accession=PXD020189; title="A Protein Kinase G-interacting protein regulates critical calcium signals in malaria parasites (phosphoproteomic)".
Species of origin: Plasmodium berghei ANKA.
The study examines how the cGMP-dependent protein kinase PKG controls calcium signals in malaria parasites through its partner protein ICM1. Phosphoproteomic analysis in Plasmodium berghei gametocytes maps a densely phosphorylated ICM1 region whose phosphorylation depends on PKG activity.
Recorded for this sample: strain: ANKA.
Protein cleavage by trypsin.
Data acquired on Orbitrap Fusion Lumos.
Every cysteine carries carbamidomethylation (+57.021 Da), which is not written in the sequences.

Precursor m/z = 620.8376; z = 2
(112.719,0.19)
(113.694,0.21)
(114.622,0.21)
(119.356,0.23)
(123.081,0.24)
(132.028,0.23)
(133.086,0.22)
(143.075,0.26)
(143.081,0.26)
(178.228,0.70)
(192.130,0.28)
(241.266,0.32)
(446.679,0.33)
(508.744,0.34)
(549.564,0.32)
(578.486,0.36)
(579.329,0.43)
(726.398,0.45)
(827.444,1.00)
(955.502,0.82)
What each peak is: 579.329 y5, 726.398 y6, 827.444 y7, 955.502 y8
Hits:
  ATIQTFGYIAR: 90%
Mods: none
Elemental formula: C57H89N15O16
Precursor mass error: -0.4 ppm
Bonds covered: 4 of 10
Residues whose order the peaks leave open: A1-I3, G7-R11